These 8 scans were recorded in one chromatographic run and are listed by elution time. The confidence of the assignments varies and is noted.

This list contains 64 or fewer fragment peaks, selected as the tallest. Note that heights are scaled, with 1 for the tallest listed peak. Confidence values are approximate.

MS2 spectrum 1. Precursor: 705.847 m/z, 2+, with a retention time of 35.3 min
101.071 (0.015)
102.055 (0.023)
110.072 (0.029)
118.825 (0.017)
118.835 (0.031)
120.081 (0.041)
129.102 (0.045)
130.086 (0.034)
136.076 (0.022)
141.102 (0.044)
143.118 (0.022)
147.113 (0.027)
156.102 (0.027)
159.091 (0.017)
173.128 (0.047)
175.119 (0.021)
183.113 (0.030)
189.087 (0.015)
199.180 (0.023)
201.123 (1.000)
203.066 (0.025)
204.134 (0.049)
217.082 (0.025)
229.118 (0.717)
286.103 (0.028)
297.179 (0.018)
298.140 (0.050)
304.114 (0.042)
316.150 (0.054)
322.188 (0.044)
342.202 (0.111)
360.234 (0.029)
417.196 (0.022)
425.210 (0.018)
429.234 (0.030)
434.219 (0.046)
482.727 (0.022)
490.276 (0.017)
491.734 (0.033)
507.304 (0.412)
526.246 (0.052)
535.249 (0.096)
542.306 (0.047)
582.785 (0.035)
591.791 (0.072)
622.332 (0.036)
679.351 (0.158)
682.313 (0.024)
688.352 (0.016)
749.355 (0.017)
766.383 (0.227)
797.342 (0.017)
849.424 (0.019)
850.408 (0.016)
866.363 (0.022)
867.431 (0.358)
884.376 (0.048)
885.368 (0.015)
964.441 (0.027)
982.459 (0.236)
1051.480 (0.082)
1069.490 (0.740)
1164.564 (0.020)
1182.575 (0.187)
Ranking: no peptide assigned
Measured neutral mass: 1409.679 Da

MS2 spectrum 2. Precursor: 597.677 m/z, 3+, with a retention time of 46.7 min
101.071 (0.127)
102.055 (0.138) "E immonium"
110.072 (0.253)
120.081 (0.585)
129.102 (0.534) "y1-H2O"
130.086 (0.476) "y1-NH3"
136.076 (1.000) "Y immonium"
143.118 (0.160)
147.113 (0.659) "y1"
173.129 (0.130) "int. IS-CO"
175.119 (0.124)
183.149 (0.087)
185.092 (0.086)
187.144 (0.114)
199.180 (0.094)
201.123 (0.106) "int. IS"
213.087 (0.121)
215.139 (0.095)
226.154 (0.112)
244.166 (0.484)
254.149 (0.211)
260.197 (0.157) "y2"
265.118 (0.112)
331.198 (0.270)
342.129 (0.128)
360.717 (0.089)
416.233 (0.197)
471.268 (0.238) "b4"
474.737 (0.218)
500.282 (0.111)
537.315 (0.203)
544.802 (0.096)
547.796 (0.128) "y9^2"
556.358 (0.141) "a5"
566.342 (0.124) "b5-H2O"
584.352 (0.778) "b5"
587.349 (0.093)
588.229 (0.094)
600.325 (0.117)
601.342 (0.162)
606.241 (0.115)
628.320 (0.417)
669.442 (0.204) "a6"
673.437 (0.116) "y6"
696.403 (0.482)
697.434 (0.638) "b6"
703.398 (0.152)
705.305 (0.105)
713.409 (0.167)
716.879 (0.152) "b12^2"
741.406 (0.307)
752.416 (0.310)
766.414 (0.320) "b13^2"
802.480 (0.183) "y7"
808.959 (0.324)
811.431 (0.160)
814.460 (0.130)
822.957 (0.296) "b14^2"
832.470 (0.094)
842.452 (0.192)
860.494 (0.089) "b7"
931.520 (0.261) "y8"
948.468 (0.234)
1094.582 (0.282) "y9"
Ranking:
1. (+57.02)-RISGLIYEETRGVLK	fair, 65%
Measured neutral mass: 1790.009 Da

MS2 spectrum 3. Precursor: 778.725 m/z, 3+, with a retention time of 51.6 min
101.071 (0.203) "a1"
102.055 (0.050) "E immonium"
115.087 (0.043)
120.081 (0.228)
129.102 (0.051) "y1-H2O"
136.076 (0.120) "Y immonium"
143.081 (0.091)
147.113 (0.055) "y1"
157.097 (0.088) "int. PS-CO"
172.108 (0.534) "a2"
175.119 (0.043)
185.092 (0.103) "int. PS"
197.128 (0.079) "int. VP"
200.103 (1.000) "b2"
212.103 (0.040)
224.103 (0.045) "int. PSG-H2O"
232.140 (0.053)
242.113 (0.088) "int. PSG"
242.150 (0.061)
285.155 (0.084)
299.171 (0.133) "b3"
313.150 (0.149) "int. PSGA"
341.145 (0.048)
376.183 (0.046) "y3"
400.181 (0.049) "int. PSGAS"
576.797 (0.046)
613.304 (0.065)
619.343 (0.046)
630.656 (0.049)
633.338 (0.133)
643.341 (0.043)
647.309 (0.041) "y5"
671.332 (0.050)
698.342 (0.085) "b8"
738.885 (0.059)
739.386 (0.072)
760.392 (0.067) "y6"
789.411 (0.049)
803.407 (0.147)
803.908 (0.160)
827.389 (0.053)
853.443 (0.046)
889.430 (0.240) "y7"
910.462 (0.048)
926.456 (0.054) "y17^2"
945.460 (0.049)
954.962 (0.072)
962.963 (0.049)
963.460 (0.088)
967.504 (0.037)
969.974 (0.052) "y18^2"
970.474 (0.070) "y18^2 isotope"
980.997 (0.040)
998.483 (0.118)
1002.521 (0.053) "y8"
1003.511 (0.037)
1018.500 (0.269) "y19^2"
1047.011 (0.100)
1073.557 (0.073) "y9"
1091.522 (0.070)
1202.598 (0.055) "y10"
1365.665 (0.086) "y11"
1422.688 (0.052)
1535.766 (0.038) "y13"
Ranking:
1. (+57.02)-AAVPSGASTGIYEALELRDNDK	fair, 70%
Measured neutral mass: 2333.153 Da

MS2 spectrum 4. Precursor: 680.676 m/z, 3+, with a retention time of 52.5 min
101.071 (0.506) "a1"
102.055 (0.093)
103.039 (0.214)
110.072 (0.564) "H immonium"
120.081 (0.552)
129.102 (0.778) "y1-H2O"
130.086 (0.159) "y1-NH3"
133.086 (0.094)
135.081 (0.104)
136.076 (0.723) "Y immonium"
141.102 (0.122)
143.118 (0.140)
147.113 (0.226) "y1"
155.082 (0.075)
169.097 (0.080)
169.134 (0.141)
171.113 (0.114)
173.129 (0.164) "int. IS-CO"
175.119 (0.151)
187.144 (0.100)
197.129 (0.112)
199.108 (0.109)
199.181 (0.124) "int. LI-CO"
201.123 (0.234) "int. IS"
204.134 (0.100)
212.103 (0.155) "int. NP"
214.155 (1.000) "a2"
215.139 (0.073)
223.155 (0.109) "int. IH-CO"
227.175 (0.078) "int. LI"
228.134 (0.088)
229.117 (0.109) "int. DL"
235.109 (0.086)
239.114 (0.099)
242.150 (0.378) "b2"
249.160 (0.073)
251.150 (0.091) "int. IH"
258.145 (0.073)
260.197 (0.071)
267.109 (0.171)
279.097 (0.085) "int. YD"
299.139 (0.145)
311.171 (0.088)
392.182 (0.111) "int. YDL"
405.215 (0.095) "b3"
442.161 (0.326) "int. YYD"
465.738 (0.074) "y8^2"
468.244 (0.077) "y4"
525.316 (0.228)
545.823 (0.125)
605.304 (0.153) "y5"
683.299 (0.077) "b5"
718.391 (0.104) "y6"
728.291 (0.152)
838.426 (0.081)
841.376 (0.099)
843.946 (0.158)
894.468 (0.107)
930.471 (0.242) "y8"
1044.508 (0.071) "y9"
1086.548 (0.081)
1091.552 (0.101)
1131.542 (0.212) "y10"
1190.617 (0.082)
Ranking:
1. (+57.02)-ALYYDLISNPDIHGTYK	fair, 70%
Measured neutral mass: 2039.006 Da

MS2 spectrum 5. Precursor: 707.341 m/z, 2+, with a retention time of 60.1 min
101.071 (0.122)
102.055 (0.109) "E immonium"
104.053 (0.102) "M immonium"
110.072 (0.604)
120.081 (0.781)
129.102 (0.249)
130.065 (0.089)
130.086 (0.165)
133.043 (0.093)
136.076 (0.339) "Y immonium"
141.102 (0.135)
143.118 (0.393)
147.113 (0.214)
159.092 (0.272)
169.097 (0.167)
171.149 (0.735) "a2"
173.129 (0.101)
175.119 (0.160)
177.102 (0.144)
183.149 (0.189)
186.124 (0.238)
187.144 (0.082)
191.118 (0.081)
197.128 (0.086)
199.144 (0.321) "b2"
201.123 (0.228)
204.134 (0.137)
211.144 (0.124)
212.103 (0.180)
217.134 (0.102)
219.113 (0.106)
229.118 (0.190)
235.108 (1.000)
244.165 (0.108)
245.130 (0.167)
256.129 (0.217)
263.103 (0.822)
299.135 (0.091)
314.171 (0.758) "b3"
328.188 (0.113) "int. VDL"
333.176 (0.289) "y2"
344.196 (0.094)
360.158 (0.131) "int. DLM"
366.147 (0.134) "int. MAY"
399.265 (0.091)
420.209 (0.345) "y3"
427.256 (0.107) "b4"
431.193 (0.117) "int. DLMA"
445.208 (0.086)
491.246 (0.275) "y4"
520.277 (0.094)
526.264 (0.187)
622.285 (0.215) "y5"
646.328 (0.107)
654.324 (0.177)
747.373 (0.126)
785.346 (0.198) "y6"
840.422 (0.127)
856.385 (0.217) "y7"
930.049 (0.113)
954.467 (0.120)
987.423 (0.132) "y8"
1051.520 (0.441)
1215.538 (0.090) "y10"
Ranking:
1. VVDLMAYMASK(+57.02)E	fair, 65%
2. VVDLMAYMASKE(+57.02)	speculative, 10%
Positional isomers that this scan does not fully resolve.
Measured neutral mass: 1412.667 Da

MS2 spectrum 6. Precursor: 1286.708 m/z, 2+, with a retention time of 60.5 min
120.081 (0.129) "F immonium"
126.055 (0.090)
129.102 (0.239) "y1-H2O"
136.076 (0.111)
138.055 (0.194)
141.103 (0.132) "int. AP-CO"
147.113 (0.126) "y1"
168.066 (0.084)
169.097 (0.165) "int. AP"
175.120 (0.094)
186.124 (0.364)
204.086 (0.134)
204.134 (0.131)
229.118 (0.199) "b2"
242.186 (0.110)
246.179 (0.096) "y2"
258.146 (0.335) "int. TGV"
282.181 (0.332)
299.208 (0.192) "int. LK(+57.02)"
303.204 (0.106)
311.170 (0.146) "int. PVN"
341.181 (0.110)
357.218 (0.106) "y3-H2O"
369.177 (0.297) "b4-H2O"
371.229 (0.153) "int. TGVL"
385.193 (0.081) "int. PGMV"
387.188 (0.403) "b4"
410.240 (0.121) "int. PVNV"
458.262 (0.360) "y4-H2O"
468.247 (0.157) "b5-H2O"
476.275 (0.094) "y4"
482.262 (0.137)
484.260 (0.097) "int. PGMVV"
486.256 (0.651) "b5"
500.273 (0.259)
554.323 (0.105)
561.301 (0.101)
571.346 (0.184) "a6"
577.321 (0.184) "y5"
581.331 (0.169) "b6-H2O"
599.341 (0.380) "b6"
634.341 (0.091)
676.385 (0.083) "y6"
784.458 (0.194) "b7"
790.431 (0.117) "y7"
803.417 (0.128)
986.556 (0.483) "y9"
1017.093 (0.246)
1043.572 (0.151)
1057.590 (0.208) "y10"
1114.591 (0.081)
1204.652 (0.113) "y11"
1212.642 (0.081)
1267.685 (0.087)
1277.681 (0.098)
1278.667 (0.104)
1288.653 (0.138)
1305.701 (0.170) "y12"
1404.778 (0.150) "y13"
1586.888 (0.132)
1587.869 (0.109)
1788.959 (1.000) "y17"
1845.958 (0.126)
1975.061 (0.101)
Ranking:
1. VETGVLK(+57.02)PGMVVTFAPVNVTTEVK	fair, 75%
Measured neutral mass: 2571.401 Da

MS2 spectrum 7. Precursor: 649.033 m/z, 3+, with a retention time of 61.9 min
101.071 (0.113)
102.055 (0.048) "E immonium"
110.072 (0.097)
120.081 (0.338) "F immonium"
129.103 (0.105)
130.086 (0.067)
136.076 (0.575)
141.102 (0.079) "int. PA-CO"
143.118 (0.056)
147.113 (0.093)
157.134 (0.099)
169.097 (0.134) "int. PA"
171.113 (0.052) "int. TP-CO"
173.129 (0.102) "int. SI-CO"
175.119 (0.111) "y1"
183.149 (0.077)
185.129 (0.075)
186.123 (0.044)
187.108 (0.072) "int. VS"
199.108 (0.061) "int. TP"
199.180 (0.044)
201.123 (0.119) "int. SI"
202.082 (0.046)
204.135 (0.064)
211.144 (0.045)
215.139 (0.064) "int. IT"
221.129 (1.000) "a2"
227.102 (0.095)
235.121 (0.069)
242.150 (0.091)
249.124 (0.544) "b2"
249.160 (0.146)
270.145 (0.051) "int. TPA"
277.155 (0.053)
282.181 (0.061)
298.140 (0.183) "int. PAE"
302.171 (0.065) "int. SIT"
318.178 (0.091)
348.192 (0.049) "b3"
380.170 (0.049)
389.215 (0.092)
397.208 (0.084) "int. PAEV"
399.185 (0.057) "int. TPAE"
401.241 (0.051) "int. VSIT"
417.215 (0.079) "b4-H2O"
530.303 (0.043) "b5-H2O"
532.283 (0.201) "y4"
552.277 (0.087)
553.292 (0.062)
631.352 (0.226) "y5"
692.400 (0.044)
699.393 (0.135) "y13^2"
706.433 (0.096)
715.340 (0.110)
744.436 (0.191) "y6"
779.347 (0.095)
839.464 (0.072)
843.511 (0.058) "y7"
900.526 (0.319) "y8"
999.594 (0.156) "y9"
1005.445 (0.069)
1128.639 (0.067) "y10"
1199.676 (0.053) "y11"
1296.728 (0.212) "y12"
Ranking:
1. TFVSITPAEVGVLVGK(+57.02)DR	tentative, 45%
2. TFVSITPAEVGVLVGKD(+57.02)R	speculative, 25%
Positional isomers that this scan does not fully resolve.
Measured neutral mass: 1944.077 Da

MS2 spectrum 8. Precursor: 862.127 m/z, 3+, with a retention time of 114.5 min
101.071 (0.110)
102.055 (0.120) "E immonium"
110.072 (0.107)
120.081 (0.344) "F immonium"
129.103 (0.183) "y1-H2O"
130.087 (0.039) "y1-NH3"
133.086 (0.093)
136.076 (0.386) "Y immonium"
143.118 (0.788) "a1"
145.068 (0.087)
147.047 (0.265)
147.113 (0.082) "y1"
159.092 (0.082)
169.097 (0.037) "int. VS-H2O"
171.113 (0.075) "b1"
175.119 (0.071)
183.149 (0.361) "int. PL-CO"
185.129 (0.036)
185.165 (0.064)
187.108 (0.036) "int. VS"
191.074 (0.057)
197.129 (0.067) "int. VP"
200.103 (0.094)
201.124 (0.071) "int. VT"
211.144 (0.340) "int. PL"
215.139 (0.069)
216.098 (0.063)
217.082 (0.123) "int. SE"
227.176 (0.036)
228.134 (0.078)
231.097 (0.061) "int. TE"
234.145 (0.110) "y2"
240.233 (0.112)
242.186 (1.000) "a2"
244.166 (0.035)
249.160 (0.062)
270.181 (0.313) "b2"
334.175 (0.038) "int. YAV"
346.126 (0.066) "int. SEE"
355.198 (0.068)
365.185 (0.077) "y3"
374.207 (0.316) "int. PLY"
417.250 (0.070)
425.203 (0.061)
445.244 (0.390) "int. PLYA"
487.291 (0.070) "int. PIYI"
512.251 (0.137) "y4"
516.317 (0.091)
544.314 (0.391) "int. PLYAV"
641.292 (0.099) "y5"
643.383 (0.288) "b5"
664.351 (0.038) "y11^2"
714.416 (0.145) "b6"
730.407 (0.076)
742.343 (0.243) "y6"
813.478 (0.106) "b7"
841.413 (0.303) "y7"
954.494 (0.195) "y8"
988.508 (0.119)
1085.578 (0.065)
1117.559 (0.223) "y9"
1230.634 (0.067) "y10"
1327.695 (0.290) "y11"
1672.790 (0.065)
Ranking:
1. (+57.02)-LVPLYAVVSEEPIYIVTEFMSK	good, 85%
Molecular formula: C122H190N24O35S
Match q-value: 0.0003
Measured neutral mass: 2583.359 Da

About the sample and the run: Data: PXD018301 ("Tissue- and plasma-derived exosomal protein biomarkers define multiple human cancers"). Species in the dataset: Homo sapiens and Mus musculus. The study profiles the proteome of exosomes and exomeres from cancer cell lines, tissue explants, plasma and other bodily fluids to find pan-exosome markers and cancer-specific exosomal protein biomarkers. Experimental condition: strain: 4T1 (breast cancer cell line); material: exosomes from cell culture supernatant; extract: sequential ultracentrifugation, tryptic digest. The digest was prepared with trypsin. The data were collected using HCD fragmentation.